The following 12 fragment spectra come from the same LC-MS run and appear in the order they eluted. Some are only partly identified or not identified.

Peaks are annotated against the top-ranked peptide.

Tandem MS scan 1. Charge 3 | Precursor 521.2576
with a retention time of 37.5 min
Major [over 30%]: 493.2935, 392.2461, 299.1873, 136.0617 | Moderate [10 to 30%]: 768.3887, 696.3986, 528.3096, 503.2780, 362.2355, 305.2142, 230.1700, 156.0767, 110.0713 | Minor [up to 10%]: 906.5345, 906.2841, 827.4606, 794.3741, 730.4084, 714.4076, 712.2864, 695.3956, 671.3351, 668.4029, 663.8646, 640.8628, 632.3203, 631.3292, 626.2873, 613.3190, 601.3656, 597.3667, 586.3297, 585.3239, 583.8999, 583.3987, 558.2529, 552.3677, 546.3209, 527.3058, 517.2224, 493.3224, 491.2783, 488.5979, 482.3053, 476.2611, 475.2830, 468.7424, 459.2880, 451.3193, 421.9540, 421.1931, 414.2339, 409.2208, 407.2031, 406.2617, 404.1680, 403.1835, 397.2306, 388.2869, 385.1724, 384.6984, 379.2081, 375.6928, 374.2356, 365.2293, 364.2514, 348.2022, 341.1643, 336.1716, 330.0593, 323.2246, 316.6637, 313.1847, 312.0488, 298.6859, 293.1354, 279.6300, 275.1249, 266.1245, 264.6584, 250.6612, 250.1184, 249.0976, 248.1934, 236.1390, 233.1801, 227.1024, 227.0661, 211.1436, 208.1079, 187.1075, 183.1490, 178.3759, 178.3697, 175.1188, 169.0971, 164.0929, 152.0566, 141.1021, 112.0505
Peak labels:
156.0767: y1+
293.1354: y2+
421.1931: y3+
558.2529: y4+
279.6300: y4++
671.3351: y5+
336.1716: y5++
768.3887: y6+
384.6984: y6++
468.7424: y8++
362.2355: b1+
459.2880: b2+
626.2873: b3+
794.3741: b5+
275.1249: y2-H2O+
403.1835: y3-H2O+
404.1680: y3-NH3+
528.3096: b3-H3PO4+
696.3986: b5-H3PO4+
906.5345: b7-H3PO4+
586.3297: b9-H3PO4++
488.5979: prec-H3PO4+++
348.2022: internal PLH
379.2081: internal LHQ
476.2611: internal PLHQ
613.3190: internal PLHQH
110.0713: Imm-H
305.2142: intact tag
Peptide call: (+304.21)-GPS(+79.97)PAPLHQHH - 99%
Formula: C60[13C]7H102N19[15N]2O20P | Explained intensity: 29% | Bonds covered: 9 of 10 | Protein: LIM domain-containing protein 1 (Limd1, Q9QXD8) | Species: Mus musculus | Measured neutral mass: 1560.751 Da | Cleavage: one end was not made by the enzyme

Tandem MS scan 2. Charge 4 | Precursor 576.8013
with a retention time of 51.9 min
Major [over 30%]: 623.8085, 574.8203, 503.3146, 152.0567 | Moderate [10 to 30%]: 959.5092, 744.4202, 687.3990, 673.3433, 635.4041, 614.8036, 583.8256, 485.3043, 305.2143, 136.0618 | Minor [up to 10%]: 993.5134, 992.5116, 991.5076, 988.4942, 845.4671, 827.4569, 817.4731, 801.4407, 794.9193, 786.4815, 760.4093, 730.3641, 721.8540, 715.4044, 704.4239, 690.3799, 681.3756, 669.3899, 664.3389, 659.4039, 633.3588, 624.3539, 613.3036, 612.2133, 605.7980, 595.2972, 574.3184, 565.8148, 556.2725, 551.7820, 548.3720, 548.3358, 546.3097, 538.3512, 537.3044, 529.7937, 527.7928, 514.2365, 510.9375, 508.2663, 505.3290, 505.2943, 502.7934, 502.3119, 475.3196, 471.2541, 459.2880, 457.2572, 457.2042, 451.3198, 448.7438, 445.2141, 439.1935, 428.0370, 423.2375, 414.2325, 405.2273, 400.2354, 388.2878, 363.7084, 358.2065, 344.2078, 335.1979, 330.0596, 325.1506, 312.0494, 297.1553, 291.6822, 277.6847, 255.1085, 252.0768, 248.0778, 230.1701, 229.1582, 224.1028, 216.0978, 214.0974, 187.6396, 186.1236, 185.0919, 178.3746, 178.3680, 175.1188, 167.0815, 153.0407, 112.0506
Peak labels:
451.3198: y1+
538.3512: y2+
635.4041: y3+
508.2663: y6++
551.7820: y7++
595.2972: y8++
623.8085: y9++
673.3433: y10++
730.3641: y11++
503.3146: b2+
687.3990: b4+
744.4202: b5+
845.4671: b6+
959.5092: b7+
704.4239: y4-H3PO4+
502.7934: y7-H3PO4++
546.3097: y8-H3PO4++
574.8203: y9-H3PO4++
614.8036: y9-H2O++
624.3539: y10-H3PO4++
664.3389: y10-H2O++
681.3756: y11-H3PO4++
721.8540: y11-NH3++
760.4093: y13-H3PO4++
485.3043: b2-H2O+
669.3899: b4-H2O+
827.4569: b6-H2O+
475.3196: a2+
659.4039: a4+
817.4731: a6+
167.0815: internal PS-H2O
185.0919: internal PS
216.0978: internal TN
457.2042: internal PSGTN
556.2725: internal PSGTNV
305.2143: intact tag
Peptide call: (+304.21)-PTPSGTNVGSSGRS(+79.97)PSK(+304.21) - 95%; alternatively (+304.21)-PTPSGTNVGSS(+79.97)GRSPSK(+304.21) - 5%
The doubt is over which residue is modified.
Formula: C81[13C]14H161N24[15N]4O35P | Explained intensity: 53% | Bonds covered: 12 of 16 | Protein: Protein transport protein Sec61 subunit beta (Sec61b, Q9CQS8) | Species: Mus musculus | Measured neutral mass: 2303.176 Da | Cleavage: one end was not made by the enzyme

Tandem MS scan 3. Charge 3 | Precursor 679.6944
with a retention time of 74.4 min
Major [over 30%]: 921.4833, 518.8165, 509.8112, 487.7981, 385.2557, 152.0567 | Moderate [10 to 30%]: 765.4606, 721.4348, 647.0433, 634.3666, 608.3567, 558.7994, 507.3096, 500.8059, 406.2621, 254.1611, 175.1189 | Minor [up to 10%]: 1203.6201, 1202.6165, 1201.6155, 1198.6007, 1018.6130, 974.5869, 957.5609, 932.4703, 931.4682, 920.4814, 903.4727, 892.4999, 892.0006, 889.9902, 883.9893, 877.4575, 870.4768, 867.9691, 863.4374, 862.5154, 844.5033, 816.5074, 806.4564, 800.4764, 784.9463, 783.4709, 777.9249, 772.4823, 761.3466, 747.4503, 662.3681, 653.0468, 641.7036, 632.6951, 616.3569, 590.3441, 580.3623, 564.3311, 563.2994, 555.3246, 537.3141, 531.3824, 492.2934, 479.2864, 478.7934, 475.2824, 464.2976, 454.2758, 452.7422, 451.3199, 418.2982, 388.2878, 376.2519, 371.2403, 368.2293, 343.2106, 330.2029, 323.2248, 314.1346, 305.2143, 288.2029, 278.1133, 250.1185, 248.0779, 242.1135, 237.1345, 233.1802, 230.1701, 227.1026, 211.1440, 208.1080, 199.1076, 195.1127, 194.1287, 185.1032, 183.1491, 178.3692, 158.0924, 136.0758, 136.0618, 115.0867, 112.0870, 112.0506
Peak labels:
175.1189: y1+
288.2029: y2+
385.2557: y3+
863.4374: y7+
558.7994: y9++
406.2621: b1+
507.3096: b2+
608.3567: b3+
806.4564: b5+
921.4833: b6+
158.0924: y1-NH3+
368.2293: y3-NH3+
454.2758: y4-H3PO4+
555.3246: y5-H3PO4+
765.4606: y7-H3PO4+
1018.6130: y9-H3PO4+
509.8112: y9-H3PO4++
590.3441: b3-H2O+
903.4727: b6-H2O+
777.9249: b12-H3PO4++
580.3623: a3+
183.1491: internal PL-CO
199.1076: internal TP
211.1440: internal PL
254.1611: internal PR
314.1346: internal PTD
464.2976: internal PRPL
112.0870: Imm-R-NH3
305.2143: intact tag
Peptide call: (+304.21)-TTTPTDPRPLTS(+79.97)PLR - 95%
Formula: C79[13C]7H147N22[15N]2O30P | Explained intensity: 48% | Bonds covered: 9 of 14 | Protein: Protein PRRC2A (Prrc2a, Q7TSC1) | Species: Mus musculus | Measured neutral mass: 2036.061 Da | Cleavage: one end was not made by the enzyme

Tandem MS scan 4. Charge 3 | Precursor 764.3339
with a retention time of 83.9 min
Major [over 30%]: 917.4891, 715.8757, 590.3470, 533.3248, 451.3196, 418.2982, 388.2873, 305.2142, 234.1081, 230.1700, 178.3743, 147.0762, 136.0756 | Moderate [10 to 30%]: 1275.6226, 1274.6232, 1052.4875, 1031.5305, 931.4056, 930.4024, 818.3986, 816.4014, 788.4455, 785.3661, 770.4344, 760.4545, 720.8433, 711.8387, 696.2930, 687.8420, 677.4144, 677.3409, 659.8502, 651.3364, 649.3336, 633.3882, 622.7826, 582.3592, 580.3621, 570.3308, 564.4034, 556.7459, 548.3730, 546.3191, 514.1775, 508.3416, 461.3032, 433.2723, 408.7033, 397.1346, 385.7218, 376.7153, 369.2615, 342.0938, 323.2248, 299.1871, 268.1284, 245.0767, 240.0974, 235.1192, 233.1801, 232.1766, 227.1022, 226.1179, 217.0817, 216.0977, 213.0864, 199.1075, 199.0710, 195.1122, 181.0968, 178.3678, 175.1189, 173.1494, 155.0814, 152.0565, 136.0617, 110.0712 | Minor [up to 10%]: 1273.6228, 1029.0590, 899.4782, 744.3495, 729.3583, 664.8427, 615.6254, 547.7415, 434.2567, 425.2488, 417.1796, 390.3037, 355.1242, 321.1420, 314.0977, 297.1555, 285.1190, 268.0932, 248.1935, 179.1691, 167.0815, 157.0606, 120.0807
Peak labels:
147.0762: y1+
234.1081: y2+
321.1420: y3+
418.2982: b1+
533.3248: b2+
590.3470: b3+
788.4455: b5+
917.4891: b6+
1031.5305: b7+
216.0977: y2-H2O+
217.0817: y2-NH3+
770.4344: b5-H2O+
899.4782: b6-H2O+
390.3037: a1+
760.4545: a5+
305.2142: intact tag
Peptide call: (+304.21)-LDGPTENIS(+79.97)EDEAQSSSQ - 90%; alternatively (+304.21)-LDGPTENISEDEAQS(+79.97)SSQ - 10%
The doubt is over which residue is modified.
Formula: C83[13C]7H145N22[15N]2O43P | Explained intensity: 27% | Bonds covered: 9 of 17 | Protein: La ribonucleoprotein 1B (Larp1b, F6U5V1) | Species: Mus musculus | Measured neutral mass: 2289.980 Da | Cleavage: one end was not made by the enzyme

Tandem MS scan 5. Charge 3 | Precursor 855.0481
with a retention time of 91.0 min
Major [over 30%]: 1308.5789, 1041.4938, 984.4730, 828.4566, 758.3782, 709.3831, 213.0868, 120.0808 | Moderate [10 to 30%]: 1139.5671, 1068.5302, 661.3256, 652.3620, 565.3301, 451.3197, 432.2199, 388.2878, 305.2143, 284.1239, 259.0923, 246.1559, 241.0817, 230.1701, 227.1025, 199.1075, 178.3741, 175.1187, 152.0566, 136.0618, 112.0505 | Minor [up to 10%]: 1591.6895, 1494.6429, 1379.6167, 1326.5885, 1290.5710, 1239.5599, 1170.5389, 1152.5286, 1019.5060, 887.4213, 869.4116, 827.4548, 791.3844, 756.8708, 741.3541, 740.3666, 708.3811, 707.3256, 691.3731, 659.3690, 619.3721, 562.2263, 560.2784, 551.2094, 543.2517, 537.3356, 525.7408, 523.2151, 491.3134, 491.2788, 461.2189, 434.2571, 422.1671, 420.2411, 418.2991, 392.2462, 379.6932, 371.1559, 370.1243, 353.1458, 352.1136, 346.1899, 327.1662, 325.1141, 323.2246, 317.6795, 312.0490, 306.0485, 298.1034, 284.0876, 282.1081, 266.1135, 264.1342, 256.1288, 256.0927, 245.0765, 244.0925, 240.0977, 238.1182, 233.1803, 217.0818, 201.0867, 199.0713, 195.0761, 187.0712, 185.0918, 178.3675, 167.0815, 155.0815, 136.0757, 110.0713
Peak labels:
175.1187: y1+
246.1559: y2+
432.2199: y4+
560.2784: y5+
661.3256: y6+
758.3782: y7+
379.6932: y7++
887.4213: y8+
984.4730: y9+
1041.4938: y10+
1170.5389: y11+
565.3301: b2+
652.3620: b3+
709.3831: b4+
1068.5302: b7+
1139.5671: b8+
543.2517: y5-NH3+
740.3666: y7-H2O+
741.3541: y7-NH3+
869.4116: y8-H2O+
1152.5286: y11-H2O+
1239.5599: y12-H3PO4+
1326.5885: y13-H3PO4+
691.3731: b4-H2O+
537.3356: a2+
155.0815: internal GP
185.0918: internal PD-CO
187.0712: internal DA
199.1075: internal PT
201.0867: internal EA
213.0868: internal PD
227.1025: internal PE
284.1239: internal PDA
327.1662: internal PTQ
371.1559: internal PDAS
120.0808: Imm-F
136.0757: Imm-Y
305.2143: intact tag
Peptide call: (+304.21)-PYSGFPDASS(+79.97)EGPEPTQGEAR - 75%; alternatively (+304.21)-PYSGFPDAS(+79.97)SEGPEPTQGEAR - 20%
The doubt is over which residue is modified.
Protein: Caveolae-associated protein 1 (Cavin1, O54724) | Species: Mus musculus | Measured neutral mass: 2562.122 Da

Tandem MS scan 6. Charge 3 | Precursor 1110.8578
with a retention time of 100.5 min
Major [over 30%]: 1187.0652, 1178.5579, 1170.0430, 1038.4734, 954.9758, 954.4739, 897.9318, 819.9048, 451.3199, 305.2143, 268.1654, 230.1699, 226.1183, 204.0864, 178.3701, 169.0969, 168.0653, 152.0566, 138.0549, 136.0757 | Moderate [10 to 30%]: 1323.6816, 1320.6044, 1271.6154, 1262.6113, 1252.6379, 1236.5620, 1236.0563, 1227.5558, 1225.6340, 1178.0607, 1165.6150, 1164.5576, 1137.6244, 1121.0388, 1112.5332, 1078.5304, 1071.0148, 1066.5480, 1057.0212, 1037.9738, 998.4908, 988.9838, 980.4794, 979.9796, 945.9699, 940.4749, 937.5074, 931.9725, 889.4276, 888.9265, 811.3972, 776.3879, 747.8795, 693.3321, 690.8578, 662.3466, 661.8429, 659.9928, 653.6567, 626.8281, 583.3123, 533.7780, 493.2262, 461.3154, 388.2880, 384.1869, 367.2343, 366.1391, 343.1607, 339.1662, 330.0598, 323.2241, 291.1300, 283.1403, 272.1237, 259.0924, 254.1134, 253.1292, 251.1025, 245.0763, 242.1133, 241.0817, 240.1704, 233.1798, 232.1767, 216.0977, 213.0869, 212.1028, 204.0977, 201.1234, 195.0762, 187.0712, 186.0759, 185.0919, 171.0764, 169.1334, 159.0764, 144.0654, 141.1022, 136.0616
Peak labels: no ion series assigned
Peptide call: unidentified
Measured neutral mass: 3329.552 Da

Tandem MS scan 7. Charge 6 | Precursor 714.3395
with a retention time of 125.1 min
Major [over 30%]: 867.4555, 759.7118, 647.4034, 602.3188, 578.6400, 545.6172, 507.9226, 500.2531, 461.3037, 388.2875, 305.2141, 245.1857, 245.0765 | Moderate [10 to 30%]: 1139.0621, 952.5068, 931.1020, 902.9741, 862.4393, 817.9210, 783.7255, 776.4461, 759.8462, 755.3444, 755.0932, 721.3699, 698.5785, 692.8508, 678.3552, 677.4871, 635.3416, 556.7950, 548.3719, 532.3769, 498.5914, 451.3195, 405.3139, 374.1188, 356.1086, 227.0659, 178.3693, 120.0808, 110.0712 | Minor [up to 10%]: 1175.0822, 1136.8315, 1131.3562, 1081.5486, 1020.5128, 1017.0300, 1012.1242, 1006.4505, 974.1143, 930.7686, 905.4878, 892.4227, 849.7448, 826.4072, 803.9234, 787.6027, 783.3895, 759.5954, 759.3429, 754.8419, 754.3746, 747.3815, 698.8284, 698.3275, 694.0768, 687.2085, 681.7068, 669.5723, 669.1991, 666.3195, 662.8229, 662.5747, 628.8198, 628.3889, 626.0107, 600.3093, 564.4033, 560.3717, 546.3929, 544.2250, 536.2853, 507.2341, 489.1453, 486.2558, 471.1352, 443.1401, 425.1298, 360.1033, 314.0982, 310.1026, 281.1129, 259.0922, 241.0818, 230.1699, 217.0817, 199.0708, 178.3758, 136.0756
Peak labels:
245.1857: y2+
677.4871: y3+
666.3195: b4+
862.4393: b6+
500.2531: b7++
556.7950: b8++
600.3093: b9++
628.8198: b10++
692.8508: b11++
507.9226: b12+++
817.9210: b13++
545.6172: b13+++
867.4555: b14++
578.6400: b14+++
902.9741: b15++
602.3188: b15+++
952.5068: b16++
635.3416: b16+++
1017.0300: b17++
678.3552: b17+++
1081.5486: b18++
721.3699: b18+++
1139.0621: b19++
759.7118: b19+++
783.3895: b20+++
826.4072: b21+++
1006.4505: b25+++
217.0817: internal ED-CO
227.0659: internal ED-H2O
241.0818: internal EE-H2O
245.0765: internal ED
259.0922: internal EE
356.1086: internal EED-H2O
360.1033: internal DED
374.1188: internal EED
489.1453: internal EDED
532.3769: internal VK(+304.21)
546.3929: internal K(+304.21)L
647.4034: internal DVK(+304.21)
776.4461: internal EDVK(+304.21)
110.0712: Imm-H
305.2141: intact tag
783.7255: b20+++ iso1
Peptide call: (+304.21)-C(+57.02)GSGPVHISGQHLVAVEEDAES(+79.97)EDEDEEDVK(+304.21)LL - 99%
Formula: C165[13C]14H285N42[15N]4O70PS | Explained intensity: 62% | Bonds covered: 20 of 32 | Protein: Nucleophosmin (Npm1, Q61937) | Species: Mus musculus | Measured neutral mass: 4279.993 Da | Cleavage: one end was not made by the enzyme

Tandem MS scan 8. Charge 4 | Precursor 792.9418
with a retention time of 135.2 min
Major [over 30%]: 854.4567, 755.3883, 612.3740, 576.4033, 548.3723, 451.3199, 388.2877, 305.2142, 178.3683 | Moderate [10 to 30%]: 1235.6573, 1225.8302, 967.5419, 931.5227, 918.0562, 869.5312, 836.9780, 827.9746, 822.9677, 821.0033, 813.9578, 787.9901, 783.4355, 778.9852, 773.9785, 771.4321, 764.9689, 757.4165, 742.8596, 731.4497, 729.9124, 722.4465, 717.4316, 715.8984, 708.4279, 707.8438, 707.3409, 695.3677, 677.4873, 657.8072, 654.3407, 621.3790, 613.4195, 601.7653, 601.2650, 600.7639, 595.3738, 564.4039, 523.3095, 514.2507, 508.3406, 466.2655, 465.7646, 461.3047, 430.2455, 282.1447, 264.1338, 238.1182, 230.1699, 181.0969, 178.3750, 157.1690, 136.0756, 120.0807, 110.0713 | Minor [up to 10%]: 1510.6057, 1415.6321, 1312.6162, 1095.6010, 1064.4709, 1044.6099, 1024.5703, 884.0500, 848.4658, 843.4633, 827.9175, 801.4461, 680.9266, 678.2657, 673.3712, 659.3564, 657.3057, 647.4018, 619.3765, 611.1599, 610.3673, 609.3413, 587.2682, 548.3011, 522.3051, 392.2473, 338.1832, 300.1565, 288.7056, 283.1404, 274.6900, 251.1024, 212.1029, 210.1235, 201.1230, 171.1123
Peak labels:
451.3199: y1+
548.3723: y2+
274.6900: y2++
1225.8302: y8+
613.4195: y8++
821.0033: y12++
869.5312: y13++
918.0562: y14++
612.3740: y14+++
392.2473: b1+
654.3407: b3+
755.3883: b4+
854.4567: b5+
967.5419: b6+
1024.5703: b7+
1095.6010: b8+
1235.6573: b10-H3PO4+
283.1404: internal PGQ
120.0807: Imm-F
305.2142: intact tag
Peptide call: (+304.21)-SFDTVIGAGT(+79.97)PPGQTEPLLVVRPK(+304.21) selected as M+1 - 99%
Formula: C128[13C]14H234N31[15N]4O43P | Explained intensity: 31% | Bonds covered: 13 of 23 | Protein: Pecanex-like protein 3 (Pcnx3, Q8VI59) | Species: Mus musculus | Measured neutral mass: 3167.738 Da (M+1 peak)

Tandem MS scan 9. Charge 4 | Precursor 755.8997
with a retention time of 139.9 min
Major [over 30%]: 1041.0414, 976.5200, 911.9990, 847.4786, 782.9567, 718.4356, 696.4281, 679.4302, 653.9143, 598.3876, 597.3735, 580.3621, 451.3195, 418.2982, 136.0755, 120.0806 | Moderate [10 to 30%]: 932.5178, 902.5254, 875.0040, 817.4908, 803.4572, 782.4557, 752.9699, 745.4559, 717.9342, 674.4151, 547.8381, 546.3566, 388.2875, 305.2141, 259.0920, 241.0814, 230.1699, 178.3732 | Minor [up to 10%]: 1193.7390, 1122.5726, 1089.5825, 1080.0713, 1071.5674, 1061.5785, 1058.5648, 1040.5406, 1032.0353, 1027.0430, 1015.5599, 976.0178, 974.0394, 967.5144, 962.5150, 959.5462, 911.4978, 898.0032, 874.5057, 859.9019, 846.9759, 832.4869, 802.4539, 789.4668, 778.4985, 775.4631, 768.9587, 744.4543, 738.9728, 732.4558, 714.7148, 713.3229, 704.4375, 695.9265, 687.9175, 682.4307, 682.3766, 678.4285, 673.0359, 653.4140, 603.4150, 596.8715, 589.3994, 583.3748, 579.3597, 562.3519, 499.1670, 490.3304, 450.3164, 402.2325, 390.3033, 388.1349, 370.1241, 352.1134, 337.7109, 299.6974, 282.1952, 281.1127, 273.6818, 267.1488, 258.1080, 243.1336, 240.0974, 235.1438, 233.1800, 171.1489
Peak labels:
451.3195: y1+
598.3876: y2+
299.6974: y2++
745.4559: y3+
832.4869: y4+
418.2982: b1+
546.3566: b2+
674.4151: b3+
803.4572: b4+
902.5254: b5+
959.5462: b6+
696.4281: b7++
752.9699: b8++
817.4908: b9++
875.0040: b10++
932.5178: b11++
687.9175: b7-NH3++
744.4543: b8-NH3++
974.0394: b12-H3PO4++
1089.5825: b15-H3PO4++
390.3033: a1+
775.4631: a4+
589.3994: internal VGK(+304.21)
603.4150: internal GK(+304.21)L
732.4558: internal GK(+304.21)LE
120.0806: Imm-F
305.2141: intact tag
Peptide call: (+304.21)-IQQEVGK(+304.21)LEDDT(+79.97)SGSFFK(+304.21) - 50%; alternatively (+304.21)-IQQEVGK(+304.21)LEDDTS(+79.97)GSFFK(+304.21) - 45%
The doubt is over which residue is modified.
Protein: Protein transport protein Sec16A (Sec16a, E9QAT4) | Species: Mus musculus | Measured neutral mass: 3019.570 Da

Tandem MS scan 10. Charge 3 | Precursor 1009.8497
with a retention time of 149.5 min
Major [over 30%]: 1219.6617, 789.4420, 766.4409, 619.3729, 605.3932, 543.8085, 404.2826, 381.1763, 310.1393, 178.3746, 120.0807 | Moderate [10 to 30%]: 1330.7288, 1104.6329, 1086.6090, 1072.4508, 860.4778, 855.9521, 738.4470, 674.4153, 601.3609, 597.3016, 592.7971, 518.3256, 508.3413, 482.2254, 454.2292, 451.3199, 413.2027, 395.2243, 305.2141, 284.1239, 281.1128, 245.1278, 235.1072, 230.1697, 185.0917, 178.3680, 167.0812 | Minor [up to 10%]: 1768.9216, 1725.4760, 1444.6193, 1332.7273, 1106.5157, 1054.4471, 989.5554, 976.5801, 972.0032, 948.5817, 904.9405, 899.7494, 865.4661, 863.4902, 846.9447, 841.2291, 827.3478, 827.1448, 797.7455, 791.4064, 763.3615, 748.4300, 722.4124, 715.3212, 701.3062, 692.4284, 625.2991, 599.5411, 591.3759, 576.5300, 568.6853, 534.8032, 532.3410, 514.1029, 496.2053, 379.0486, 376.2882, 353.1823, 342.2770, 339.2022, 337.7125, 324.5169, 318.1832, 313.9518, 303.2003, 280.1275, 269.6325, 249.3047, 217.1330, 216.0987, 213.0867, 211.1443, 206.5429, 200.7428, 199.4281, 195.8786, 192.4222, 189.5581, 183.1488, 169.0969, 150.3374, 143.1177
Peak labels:
451.3199: y1+
508.3413: y2+
605.3932: y3+
303.2003: y3++
592.7971: y8++
904.9405: y14++
404.2826: b1+
518.3256: b2+
619.3729: b3+
766.4409: b4+
863.4902: b5+
976.5801: b6+
1104.6329: b7+
1219.6617: b8+
674.4153: y4-H3PO4+
337.7125: y4-H3PO4++
789.4420: y5-H3PO4+
395.2243: y5-H3PO4++
989.5554: y7-H3PO4+
543.8085: y8-H3PO4++
1330.7288: y10-H3PO4+
855.9521: y14-H3PO4++
601.3609: b3-H2O+
748.4300: b4-H2O+
376.2882: a1+
591.3759: a3+
738.4470: a4+
948.5817: a6+
167.0812: internal PS-H2O
169.0969: internal AP
183.1488: internal PL-CO
185.0917: internal PS
211.1443: internal PL
213.0867: internal DP
216.0987: internal NT
217.1330: internal FP-CO
245.1278: internal FP
284.1239: internal PDA
310.1393: internal DPP
339.2022: internal PLQ
381.1763: internal PPDA
413.2027: internal PSLD
454.2292: internal PLQD
625.2991: internal PPDAPF
120.0807: Imm-F
305.2141: intact tag
Peptide call: (+304.21)-VNTFPLQDPPDAPFPSLDS(+79.97)PGK(+304.21) - 98%
Formula: C123[13C]14H210N27[15N]4O43P | Explained intensity: 69% | Bonds covered: 12 of 21 | Protein: TRAF family member-associated NF-kappa-B activator (Tank, P70347) | Species: Mus musculus | Measured neutral mass: 3026.527 Da | Cleavage: one end was not made by the enzyme

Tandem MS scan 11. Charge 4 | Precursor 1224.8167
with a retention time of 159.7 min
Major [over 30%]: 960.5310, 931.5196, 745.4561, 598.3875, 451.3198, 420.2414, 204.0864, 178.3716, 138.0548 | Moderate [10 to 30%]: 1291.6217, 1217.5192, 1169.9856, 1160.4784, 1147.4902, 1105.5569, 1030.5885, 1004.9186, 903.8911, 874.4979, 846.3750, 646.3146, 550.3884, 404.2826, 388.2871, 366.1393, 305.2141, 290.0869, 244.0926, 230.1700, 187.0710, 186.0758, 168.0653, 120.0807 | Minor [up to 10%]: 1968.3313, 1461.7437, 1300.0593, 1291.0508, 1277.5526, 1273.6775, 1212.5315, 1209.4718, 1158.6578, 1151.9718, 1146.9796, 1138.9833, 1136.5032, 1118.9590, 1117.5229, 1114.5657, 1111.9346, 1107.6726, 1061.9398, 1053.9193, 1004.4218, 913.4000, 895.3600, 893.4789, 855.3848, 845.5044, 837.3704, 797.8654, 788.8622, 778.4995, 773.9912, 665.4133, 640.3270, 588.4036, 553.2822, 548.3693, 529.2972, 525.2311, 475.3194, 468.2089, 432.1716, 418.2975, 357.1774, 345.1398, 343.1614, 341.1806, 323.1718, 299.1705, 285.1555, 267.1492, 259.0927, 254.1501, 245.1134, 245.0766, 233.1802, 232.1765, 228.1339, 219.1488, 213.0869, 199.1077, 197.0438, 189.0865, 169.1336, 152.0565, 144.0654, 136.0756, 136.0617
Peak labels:
451.3198: y1+
598.3875: y2+
745.4561: y3+
874.4979: y4+
931.5196: y5+
1030.5885: y6+
1273.6775: y8+
1461.7437: y10+
420.2414: b1+
640.3270: b3+
893.4789: b5+
1105.5569: b7+
553.2822: b7++
1291.6217: b9+
646.3146: b9++
895.3600: b13++
788.8622: b12-H3PO4++
846.3750: b13-H3PO4++
1004.4218: b16-H3PO4++
1209.4718: b19-NH3++
228.1339: internal GLG
244.0926: internal GEG
285.1555: internal VQG
299.1705: internal QGL
343.1614: internal DQV
345.1398: internal TDQ
357.1774: internal GLGE
432.1716: internal STDQ
120.0807: Imm-F
136.0756: Imm-Y
305.2141: intact tag
1004.9186: b16-H3PO4++ iso1
Peptide call: (+304.21)-DYGPRPDADSES(+79.97)DNSDNNTIFVQGLGEGVSTDQVGEFFK(+304.21) selected as M+1 - 45%; alternatively (+304.21)-DYGPRPDADS(+79.97)ESDNSDNNTIFVQGLGEGVSTDQVGEFFK(+304.21) selected as M+1 - 25%; alternatively (+304.21)-DYGPRPDADSESDN(+0.98)S(+79.97)DNNTIFVQGLGEGVSTDQVGEFFK(+304.21) - 10%
Measured neutral mass: 4895.238 Da (M+1 peak)

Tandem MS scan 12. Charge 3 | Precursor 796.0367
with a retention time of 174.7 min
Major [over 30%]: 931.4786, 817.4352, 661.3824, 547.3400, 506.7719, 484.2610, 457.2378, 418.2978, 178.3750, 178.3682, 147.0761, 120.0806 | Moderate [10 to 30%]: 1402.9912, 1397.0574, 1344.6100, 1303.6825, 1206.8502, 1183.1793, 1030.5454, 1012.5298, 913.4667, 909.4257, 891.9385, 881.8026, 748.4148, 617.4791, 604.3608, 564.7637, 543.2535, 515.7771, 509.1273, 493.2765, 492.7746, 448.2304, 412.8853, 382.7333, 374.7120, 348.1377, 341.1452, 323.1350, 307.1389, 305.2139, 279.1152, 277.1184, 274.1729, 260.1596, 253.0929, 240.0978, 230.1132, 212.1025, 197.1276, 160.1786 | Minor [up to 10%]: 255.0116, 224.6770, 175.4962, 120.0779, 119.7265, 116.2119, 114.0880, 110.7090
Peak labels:
147.0761: y1+
260.1596: y2+
418.2978: b1+
547.3400: b2+
604.3608: b3+
661.3824: b4+
748.4148: b5+
817.4352: b6-H3PO4+
931.4786: b7-H3PO4+
1030.5454: b8-H3PO4+
1344.6100: b10-H2O+
120.0806: Imm-F
305.2139: intact tag
Peptide call: (+304.21)-IEGGSS(+79.97)NVFSMFEQTQIQ - 90%
Formula: C94[13C]7H158N23[15N]2O37PS | Explained intensity: 39% | Bonds covered: 7 of 17 | Measured neutral mass: 2385.088 Da | Cleavage: one end was not made by the enzyme

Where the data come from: The sample is from Mus musculus. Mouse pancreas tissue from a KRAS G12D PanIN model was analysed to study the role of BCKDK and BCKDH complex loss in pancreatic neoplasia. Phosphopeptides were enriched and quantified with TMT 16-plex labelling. Sample conditions: material: pancreas tissue; extract: phosphopeptide enrichment (Fe-NTA). Cleavage enzyme: trypsin. Run on Orbitrap Fusion Lumos, fragmented with HCD.